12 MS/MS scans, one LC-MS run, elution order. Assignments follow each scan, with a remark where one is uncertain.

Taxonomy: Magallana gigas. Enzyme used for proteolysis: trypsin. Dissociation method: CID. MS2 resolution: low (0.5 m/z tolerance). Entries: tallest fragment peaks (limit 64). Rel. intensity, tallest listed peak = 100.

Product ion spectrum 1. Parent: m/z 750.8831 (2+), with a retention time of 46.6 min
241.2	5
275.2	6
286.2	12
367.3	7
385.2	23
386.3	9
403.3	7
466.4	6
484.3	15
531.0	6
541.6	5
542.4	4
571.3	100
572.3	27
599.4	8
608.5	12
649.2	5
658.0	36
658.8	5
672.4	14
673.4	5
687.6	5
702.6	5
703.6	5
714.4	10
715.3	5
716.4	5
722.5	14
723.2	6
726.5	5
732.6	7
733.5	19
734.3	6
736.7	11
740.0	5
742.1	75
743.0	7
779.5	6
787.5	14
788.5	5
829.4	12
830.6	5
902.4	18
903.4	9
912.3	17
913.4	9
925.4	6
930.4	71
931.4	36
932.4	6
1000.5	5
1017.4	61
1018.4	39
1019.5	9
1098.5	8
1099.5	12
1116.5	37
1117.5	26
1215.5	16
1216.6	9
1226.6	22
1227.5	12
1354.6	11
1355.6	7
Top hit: no reliable match
Measured neutral mass: 1499.752 Da

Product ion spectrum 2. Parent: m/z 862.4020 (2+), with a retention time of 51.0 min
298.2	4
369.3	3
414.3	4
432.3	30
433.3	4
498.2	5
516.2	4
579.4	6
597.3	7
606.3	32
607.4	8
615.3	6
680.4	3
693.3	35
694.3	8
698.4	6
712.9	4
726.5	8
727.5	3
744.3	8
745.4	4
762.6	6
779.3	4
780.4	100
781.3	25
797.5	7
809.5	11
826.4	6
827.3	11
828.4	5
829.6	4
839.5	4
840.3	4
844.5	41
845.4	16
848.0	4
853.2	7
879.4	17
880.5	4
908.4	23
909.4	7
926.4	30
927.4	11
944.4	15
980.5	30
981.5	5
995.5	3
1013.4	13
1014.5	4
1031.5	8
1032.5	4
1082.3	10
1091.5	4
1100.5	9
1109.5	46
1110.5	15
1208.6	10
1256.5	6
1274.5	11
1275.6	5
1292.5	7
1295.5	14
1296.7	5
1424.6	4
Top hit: EAVESVETVSSC(pam)PTSK, probable, 90%
Monoisotopic mass: 1722.7982 Da; Protein's organism: Magallana gigas; Measured neutral mass: 1722.789 Da
Fragment assignments:
414.3 → y4-H2O+
432.3 → y4+
433.3 → y4+ isotope
498.2 → b5-H2O+
516.2 → b5+
597.3 → b6-H2O+
606.3 → y5+
607.4 → y5+ isotope
615.3 → b6+
693.3 → y6+
694.3 → y6+ isotope
712.9 → y13++
726.5 → b7-H2O+
727.5 → b7-H2O+ isotope
744.3 → b7+
745.4 → b7+ isotope
780.4 → y7+
781.3 → y7+ isotope
827.3 → b8-H2O+
828.4 → b8-H2O+ isotope
879.4 → y8+
880.5 → y8+ isotope
926.4 → b9-H2O+
927.4 → b9-H2O+ isotope
944.4 → b9+
980.5 → y9+
981.5 → y9+ isotope
1013.4 → b10-H2O+
1014.5 → b10-H2O+ isotope
1031.5 → b10+
1032.5 → b10+ isotope
1091.5 → y10-H2O+
1100.5 → b11-H2O+
1109.5 → y10+
1110.5 → y10+ isotope
1208.6 → y11+
1274.5 → b12-H2O+
1275.6 → b12-H2O+ isotope
1292.5 → b12+
1295.5 → y12+
1296.7 → y12+ isotope
1424.6 → y13+

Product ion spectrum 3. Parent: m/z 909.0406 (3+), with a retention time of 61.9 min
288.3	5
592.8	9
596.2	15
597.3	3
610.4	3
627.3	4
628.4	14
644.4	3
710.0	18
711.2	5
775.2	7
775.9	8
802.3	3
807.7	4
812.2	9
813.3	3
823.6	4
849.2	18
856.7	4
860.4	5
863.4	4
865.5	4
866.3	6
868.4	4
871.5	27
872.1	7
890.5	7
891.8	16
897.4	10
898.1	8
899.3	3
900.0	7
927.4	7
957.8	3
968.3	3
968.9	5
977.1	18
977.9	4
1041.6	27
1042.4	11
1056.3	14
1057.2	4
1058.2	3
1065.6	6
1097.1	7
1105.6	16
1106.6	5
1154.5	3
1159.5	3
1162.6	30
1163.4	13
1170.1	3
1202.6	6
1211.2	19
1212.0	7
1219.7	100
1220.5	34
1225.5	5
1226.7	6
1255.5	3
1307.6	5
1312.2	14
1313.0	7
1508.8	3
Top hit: LC(pam)NNQEQQFMYAKEDTDC(cam)C(cam)TR, favoured, 75%; alternatively another sequence or form, outside chance, 25%
Measured neutral mass: 2724.100 Da
Fragment assignments:
288.3 → b2+
592.8 → y9++
596.2 → y4+
597.3 → y4+ isotope
627.3 → b5-NH3+
628.4 → y10++
644.4 → b5+
710.0 → y11++
812.2 → y6+
813.3 → y6+ isotope
849.2 → y13++
871.5 → y20+++
900.0 → b14++
927.4 → y7+
977.1 → y15++
1041.6 → y16++
1056.3 → y8+
1057.2 → y8+ isotope
1065.6 → b17++
1105.6 → y17++
1159.5 → b9-NH3+
1162.6 → y18++
1219.7 → y19++
1225.5 → b19++
1255.5 → y10+
1307.6 → b10+

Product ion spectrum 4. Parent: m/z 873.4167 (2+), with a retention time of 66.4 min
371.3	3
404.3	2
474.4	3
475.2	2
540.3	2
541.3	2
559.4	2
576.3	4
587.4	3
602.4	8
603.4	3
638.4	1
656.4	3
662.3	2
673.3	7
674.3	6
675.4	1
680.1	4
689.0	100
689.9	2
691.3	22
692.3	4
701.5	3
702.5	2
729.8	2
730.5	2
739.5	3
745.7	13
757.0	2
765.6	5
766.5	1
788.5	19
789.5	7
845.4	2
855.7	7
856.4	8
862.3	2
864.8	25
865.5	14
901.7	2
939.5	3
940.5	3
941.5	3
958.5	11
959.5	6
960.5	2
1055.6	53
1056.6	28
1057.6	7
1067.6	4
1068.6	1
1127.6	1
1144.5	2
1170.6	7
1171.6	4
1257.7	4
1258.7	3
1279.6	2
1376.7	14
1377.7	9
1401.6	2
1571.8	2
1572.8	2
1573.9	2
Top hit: TDASNSN(deam)PGLSVQEAVR, secure, 98%
Monoisotopic mass: 1744.8228 Da; Measured neutral mass: 1744.819 Da
Fragment assignments:
474.4 → y4+
576.3 → b6+
602.4 → y5+
603.4 → y5+ isotope
673.3 → b7-H2O+
691.3 → b7+
692.3 → b7+ isotope
701.5 → y6+
765.6 → y15++
788.5 → y7+
789.5 → y7+ isotope
845.4 → b9+
864.8 → p-H2O++
958.5 → b10+
959.5 → b10+ isotope
1055.6 → y10+
1056.6 → y10+ isotope
1127.6 → b12-NH3+
1144.5 → b12+
1170.6 → y11+
1171.6 → y11+ isotope
1257.7 → y12+
1258.7 → y12+ isotope
1571.8 → b16+

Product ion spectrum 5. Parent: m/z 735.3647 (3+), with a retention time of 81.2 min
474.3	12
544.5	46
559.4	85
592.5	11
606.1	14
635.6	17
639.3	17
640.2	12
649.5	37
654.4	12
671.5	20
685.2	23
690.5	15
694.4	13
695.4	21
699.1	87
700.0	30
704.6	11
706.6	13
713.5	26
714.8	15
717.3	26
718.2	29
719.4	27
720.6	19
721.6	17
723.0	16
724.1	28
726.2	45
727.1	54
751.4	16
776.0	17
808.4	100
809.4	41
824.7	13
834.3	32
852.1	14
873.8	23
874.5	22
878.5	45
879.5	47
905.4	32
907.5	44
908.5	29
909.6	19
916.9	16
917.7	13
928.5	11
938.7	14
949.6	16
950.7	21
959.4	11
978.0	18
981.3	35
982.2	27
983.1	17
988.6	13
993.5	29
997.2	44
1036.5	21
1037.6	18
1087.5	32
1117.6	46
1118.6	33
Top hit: AEKD(me)PVC(cam)LC(cam)PIVGEYSQPK, uncertain, 45%; alternatively AE(me)KDPVC(cam)LC(cam)PIVGEYSQPK, outside chance, 30%; alternatively AEK(me)DPVC(cam)LC(cam)PIVGEYSQPK, outside chance, 10%
Protein's organism: Magallana gigas; Measured neutral mass: 2203.072 Da
Fragment assignments (first sequence):
544.5 → b9++
559.4 → y10++
639.3 → y11++
649.5 → b11++
654.4 → b6+
699.1 → b12++
751.4 → y6+
776.0 → y13++
808.4 → y7+
809.4 → y7+ isotope
873.8 → y15++ or b15++
907.5 → y8+
908.5 → y8+ isotope
916.9 → b16++
938.7 → y16++
981.3 → b17++
1087.5 → b9+
1117.6 → y10+
1118.6 → y10+ isotope

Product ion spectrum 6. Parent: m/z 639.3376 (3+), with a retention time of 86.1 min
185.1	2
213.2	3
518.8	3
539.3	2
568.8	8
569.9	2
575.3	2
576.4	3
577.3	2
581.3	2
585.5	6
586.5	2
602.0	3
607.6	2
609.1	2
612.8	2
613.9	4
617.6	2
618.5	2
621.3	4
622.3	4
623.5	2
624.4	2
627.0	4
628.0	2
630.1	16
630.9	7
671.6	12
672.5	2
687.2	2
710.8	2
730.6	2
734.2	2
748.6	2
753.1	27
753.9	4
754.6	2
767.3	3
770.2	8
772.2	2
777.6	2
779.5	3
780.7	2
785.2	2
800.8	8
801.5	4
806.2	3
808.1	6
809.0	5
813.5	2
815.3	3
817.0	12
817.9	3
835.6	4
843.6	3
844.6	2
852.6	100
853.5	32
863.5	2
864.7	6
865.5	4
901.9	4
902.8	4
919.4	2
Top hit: IVAQYN(deam)GHLGPVYSLQR, probable, 95%
Monoisotopic mass: 1914.9952 Da; Measured neutral mass: 1914.991 Da
Fragment assignments:
213.2 → b2+
568.8 → y15+++
575.3 → b5+
585.5 → y10++
613.9 → y11++
671.6 → y12++
753.1 → y13++
817.0 → y14++
852.6 → y15++
901.9 → y16++
919.4 → y8+

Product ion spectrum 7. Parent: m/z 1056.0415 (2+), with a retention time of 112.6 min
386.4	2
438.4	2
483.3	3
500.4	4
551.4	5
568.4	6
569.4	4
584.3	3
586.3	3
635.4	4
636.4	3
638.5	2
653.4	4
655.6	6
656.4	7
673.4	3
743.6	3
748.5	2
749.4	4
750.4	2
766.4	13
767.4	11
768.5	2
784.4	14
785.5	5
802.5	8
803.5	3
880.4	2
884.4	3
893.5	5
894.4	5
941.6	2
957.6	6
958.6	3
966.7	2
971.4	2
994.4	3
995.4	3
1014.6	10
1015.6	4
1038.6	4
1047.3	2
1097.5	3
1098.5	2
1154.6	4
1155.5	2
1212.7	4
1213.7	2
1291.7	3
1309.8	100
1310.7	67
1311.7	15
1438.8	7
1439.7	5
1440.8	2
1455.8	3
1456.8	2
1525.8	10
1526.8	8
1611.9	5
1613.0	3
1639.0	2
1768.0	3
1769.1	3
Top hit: (cam)-GGLTSLSEPPTGPGFGVRPDL, favoured, 70%; alternatively another sequence or form, outside chance, 30%
Measured neutral mass: 2110.068 Da
Fragment assignments:
386.4 → b4+
483.3 → y4-NH3+
500.4 → y4+
568.4 → b6-H2O+
586.3 → b6+
638.5 → y6-H2O+
656.4 → y6+
673.4 → b7+
784.4 → b8-H2O+
802.5 → b8+
803.5 → y7+
957.6 → y9+
958.6 → y9+ isotope
1014.6 → y10+
1015.6 → y10+ isotope
1154.6 → b12+
1155.5 → b12+ isotope
1212.7 → y12+
1213.7 → y12+ isotope
1291.7 → y13-H2O+
1309.8 → y13+
1310.7 → y13+ isotope
1438.8 → y14+
1439.7 → y14+ isotope
1455.8 → b15+
1456.8 → b15+ isotope
1525.8 → y15+
1526.8 → y15+ isotope
1611.9 → b17+
1613.0 → b17+ isotope
1639.0 → y16+
1768.0 → b18+
1769.1 → b18+ isotope

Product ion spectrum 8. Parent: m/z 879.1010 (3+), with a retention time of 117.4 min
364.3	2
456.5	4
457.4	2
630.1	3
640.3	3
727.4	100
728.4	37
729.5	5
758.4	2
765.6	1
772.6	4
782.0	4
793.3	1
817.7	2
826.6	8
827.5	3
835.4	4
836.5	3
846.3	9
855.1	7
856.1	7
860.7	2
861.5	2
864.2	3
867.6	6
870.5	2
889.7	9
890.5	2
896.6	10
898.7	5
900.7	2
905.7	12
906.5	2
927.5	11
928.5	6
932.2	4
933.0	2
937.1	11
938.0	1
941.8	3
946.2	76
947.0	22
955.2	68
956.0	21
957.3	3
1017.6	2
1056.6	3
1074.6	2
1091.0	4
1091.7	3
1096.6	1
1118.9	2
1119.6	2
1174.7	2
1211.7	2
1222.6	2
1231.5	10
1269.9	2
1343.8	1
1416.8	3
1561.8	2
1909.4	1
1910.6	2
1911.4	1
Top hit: EIVGHGEIPYYTDSFTVPC(pam)PAIR, favoured, 75%; alternatively another sequence or form, outside chance, 25%
Measured neutral mass: 2634.281 Da
Fragment assignments:
364.3 → y6++
456.5 → y4+
727.4 → y6+
728.4 → y6+ isotope
772.6 → b14-H2O++
826.6 → y7+
827.5 → y7+ isotope
835.4 → b8+
846.3 → b15-H2O++
855.1 → b15++
896.6 → b16-H2O++
905.7 → b16++
927.5 → y8+
928.5 → y8+ isotope
946.2 → b17-H2O++
955.2 → b17++
1056.6 → y9-H2O+
1074.6 → y9+
1231.5 → b22++
1561.8 → b14+

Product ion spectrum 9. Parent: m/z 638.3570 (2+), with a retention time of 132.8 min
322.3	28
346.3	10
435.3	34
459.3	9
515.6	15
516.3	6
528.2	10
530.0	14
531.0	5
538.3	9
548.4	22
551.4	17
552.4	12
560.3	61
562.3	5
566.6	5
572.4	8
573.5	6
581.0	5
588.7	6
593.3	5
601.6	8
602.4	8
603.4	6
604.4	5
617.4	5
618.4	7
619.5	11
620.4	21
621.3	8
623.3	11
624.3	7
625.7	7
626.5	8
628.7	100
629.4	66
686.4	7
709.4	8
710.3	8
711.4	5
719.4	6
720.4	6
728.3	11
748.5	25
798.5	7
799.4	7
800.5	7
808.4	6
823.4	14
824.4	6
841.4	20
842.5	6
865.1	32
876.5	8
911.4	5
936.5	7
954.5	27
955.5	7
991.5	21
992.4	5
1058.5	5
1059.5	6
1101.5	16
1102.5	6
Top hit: GVQN(deam)QLSLLFR, probable, 95%
Monoisotopic mass: 1274.6983 Da; Measured neutral mass: 1274.699 Da
Fragment assignments:
322.3 → y2+
435.3 → y3+
528.2 → b5+
548.4 → y4+
560.3 → y9++
617.4 → y5-H2O+
618.4 → y5-NH3+
623.3 → b6-H2O+
728.3 → b7+
748.5 → y6+
823.4 → b8-H2O+
841.4 → b8+
842.5 → b8+ isotope
876.5 → y7+
936.5 → b9-H2O+
954.5 → b9+
955.5 → b9+ isotope
991.5 → y8+
992.4 → y8+ isotope
1101.5 → b10+

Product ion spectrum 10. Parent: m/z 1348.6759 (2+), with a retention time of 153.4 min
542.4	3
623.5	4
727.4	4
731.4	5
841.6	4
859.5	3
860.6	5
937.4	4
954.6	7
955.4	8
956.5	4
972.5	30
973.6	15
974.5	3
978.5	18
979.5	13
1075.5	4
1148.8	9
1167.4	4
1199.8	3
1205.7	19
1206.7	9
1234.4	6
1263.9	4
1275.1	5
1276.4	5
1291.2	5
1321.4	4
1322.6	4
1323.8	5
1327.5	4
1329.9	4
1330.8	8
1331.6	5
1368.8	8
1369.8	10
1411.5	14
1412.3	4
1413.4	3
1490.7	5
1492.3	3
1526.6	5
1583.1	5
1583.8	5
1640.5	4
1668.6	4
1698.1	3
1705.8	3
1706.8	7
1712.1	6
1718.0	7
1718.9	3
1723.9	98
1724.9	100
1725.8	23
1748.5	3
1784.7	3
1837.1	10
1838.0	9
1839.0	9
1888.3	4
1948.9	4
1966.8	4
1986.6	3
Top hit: DLGLFGQQIPEEYGGLGLNATEFAR with an M+1 precursor, probable, 90%
Monoisotopic mass: 2694.3289 Da; Measured neutral mass: 2695.337 Da (M+1 peak)
Fragment assignments:
623.5 → y5+
731.4 → b7+
841.6 → b8-H2O+
859.5 → b8+
954.6 → b9-H2O+
955.4 → b9-NH3+
956.5 → b9-NH3+ isotope
972.5 → b9+
973.6 → b9+ isotope
978.5 → y9+
979.5 → y9+ isotope
1075.5 → y20++
1148.8 → y11+
1205.7 → y12+
1206.7 → y12+ isotope
1234.4 → y23++
1368.8 → y13+
1490.7 → b13+
1705.8 → y16-H2O+
1706.8 → y16-NH3+
1718.0 → b16+
1718.9 → b16+ isotope
1723.9 → y16+
1724.9 → y16+ isotope
1837.1 → y17+
1838.0 → y17+ isotope

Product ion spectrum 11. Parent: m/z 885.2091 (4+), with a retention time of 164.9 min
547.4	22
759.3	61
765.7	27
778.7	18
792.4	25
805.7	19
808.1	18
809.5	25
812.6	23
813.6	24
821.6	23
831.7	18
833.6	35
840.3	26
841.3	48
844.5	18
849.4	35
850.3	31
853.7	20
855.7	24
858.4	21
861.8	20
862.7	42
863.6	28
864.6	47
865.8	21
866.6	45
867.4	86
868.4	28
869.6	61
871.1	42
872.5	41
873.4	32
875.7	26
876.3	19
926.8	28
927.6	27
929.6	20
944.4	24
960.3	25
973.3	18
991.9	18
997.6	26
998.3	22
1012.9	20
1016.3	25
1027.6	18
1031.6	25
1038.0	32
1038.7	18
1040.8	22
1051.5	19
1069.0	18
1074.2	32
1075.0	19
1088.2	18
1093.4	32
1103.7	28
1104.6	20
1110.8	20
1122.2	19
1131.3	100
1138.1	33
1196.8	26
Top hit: GPVKTDTVLPIHAEAPAFTEMSVEQEVLETGIK with an M+1 precursor, probable, 90%
Monoisotopic mass: 3535.8120 Da; Measured neutral mass: 3536.807 Da (M+1 peak)
Fragment assignments:
547.4 → y5+
759.3 → y7+
841.3 → b24+++
849.4 → b17++
1038.0 → b20++
1093.4 → b31+++
1103.7 → b21++ or b11-H2O+
1196.8 → b23++

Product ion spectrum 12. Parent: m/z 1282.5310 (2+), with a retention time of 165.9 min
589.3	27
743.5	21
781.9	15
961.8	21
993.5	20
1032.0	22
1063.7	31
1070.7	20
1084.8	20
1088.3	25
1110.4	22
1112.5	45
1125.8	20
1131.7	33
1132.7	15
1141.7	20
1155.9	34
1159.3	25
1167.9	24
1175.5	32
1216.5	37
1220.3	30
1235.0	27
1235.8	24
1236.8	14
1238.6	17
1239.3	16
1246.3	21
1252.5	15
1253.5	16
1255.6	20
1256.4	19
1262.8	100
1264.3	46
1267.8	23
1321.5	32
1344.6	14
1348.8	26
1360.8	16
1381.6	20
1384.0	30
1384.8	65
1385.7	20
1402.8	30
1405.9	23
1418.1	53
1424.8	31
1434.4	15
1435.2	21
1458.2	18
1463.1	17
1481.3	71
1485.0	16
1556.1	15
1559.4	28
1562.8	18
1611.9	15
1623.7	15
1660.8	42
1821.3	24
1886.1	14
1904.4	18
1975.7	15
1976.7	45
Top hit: unknown
Measured neutral mass: 2563.047 Da